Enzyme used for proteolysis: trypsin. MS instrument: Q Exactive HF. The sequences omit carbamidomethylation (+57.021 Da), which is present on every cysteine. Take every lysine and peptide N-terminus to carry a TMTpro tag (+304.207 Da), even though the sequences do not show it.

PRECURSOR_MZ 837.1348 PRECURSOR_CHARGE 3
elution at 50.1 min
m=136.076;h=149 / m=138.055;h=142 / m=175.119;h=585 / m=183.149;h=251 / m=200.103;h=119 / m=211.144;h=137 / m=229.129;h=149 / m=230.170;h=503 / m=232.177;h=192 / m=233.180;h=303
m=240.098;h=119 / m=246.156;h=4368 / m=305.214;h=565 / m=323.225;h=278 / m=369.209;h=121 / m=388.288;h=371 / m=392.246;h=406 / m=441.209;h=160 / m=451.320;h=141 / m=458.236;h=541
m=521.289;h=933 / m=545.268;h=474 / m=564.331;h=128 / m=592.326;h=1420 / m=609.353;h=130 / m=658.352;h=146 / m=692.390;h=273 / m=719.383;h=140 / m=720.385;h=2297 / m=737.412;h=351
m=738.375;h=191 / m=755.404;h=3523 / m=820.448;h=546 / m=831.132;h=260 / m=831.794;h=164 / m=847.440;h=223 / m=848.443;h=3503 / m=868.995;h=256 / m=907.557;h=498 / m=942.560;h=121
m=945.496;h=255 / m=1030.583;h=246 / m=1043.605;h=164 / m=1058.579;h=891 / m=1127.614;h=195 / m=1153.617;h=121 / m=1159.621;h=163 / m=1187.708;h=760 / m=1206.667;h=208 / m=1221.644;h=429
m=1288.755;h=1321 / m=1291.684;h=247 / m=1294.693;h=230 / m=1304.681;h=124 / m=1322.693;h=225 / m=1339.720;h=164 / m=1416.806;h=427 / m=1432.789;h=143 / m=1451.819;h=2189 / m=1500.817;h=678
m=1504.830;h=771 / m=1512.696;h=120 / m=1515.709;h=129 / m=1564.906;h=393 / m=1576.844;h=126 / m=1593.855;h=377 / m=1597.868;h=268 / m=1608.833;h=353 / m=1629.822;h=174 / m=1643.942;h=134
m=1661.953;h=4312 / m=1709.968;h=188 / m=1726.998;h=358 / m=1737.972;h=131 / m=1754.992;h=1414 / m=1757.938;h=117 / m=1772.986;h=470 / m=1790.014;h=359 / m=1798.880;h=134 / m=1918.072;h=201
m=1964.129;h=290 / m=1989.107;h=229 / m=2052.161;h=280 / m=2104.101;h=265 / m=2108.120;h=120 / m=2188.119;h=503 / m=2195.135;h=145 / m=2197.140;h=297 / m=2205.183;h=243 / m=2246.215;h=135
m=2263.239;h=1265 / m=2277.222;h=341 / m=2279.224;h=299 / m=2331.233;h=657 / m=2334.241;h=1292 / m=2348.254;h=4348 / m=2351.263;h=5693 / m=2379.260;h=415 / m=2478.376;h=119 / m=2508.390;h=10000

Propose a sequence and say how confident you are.
#1 SEAQQPIYTKPLSPDAR (99%)

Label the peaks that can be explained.
175.119  y1
246.156  y2
458.236  y4
545.268  y5
658.352  y6
755.404  y7
1187.708  y8
1288.755  y9
1451.819  y10
1564.906  y11
1661.953  y12
1790.014  y13
1918.072  y14
1989.107  y15
392.246  b1
521.289  b2
592.326  b3
720.385  b4
848.443  b5
945.496  b6
1058.579  b7
1221.644  b8
1322.693  b9
1754.992  b10
2052.161  b13
229.129  y2-NH3
441.209  y4-NH3
738.375  y7-NH3
1643.942  y12-H2O
1772.986  y13-NH3
1304.681  b9-H2O
1737.972  b10-NH3
868.995  b10-H2O++
2246.215  b15-H2O
1159.621  b16-NH3++
564.331  a3
692.390  a4
820.448  a5
1030.583  a7
1294.693  a9
1726.998  a10
831.132  p-H2O+++
183.149  int. PI-CO
200.103  int. AQ
211.144  int. PI
907.557  int. PIYTK
136.076  imm(Y)
305.214  whole tag

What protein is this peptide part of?
LIM domain and actin-binding protein 1 (Lima1, F1LR10), residues 348 to 364.

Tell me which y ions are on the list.
y1, y2, y4, y5, y6, y7, y8, y9, y10, y11, y12, y13, y14 and y15.

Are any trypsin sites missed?
No missed cleavages.